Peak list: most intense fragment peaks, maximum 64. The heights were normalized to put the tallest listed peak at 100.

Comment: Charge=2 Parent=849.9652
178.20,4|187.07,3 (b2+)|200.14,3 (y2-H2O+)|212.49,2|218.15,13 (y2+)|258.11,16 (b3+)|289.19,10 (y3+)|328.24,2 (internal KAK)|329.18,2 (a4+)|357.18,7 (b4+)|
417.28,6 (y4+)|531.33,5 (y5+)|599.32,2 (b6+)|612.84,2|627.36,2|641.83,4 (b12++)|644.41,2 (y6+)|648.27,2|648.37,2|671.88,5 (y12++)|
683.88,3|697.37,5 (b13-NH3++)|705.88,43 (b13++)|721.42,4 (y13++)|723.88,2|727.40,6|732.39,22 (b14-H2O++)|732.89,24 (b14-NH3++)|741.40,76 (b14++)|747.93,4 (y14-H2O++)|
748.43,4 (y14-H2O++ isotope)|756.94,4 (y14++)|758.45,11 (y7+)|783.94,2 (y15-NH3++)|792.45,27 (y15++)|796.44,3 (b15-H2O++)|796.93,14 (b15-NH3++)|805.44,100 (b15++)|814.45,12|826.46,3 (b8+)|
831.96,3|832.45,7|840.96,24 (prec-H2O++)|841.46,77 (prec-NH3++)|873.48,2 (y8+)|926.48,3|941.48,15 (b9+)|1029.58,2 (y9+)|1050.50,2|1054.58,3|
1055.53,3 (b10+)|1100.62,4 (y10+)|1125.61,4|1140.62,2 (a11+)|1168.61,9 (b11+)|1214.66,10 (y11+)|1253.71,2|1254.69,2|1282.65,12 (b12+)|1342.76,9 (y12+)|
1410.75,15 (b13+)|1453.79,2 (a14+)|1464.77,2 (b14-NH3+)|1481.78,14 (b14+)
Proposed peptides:
1) DAAVKNARDNLNKAKA - 0.99
Formula: C70H123N25O24
Monoisotopic mass: 1697.9173 Da
Precursor mass error: -0.8 ppm
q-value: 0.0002
Source protein: Uncharacterized protein (LOC112272658, A0A2K1IX92)
Location: 154-169
Neutral mass: 1697.916 Da
Residues the ladder does not order: none

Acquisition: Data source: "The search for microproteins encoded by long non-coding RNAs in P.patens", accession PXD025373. The sample was prepared from Physcomitrium patens. Conditions of this sample: material: gametophore; extract: endogenous peptides. No protease digestion was performed before the peptides were measured. The measurements used Q Exactive HF as the mass spectrometer and HCD for fragmentation.